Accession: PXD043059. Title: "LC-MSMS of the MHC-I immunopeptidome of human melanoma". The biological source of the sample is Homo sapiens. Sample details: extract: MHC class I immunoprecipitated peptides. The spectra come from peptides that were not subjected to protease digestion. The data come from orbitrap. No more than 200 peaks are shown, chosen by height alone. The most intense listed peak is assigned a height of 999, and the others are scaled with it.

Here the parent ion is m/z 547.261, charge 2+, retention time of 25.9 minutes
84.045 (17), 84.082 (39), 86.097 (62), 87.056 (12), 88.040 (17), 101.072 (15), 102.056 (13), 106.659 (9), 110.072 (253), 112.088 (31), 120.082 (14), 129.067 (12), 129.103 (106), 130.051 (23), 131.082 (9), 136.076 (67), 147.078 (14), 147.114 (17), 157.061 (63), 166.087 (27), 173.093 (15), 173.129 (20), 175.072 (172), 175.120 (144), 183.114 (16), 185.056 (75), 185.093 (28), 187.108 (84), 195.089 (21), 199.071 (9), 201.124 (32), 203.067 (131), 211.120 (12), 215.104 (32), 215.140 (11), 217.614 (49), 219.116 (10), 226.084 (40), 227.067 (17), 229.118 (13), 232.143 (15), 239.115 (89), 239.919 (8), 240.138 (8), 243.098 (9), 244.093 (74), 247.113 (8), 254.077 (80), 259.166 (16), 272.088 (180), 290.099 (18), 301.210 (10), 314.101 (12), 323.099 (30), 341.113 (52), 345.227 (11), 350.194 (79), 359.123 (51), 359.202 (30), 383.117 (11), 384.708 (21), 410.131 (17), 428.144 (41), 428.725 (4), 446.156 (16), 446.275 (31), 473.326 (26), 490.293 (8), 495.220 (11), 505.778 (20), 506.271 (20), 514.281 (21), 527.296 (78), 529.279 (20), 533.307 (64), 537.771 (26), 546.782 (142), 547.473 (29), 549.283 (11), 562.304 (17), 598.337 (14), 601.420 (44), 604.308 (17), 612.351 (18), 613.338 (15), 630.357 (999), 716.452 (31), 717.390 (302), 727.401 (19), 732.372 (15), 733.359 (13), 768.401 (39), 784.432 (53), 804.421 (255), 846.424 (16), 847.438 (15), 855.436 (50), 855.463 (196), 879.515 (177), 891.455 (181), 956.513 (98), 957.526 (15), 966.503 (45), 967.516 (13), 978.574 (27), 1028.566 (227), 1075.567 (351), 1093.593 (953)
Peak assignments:
- y1 +R, 175.120
- y4 +GTL, 446.275
- y5 +S, 533.307
- y6 +P, 630.357
- y7 +S, 717.390
- y7 2+, 359.202
- y8 +S, 804.421
- y9 +S, 891.455
- b2 +DS, 203.067
- b3 +S, 290.099
- y6-H2O, 612.351
- y6-NH3, 613.338
- y7-H2O 2+, 350.194
- b2-H2O, 185.056
- b3-H2O, 272.088
- b4-H2O, 359.123
- b5-H2O, 446.156
- a1, 88.040
- a2, 175.072
- internal-SP, 185.093
- internal-TL, 215.140
- immonium L/I, 86.097
- immonium R-NH3, 112.088
Peptide: DSSSSPSGTLR
Certainty: 99%
Chemical formula: C42H72N14O20; Theoretical neutral mass: 1092.5047 Da; Bonds covered: 7 of 10; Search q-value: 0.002; Measured neutral mass: 1092.507 Da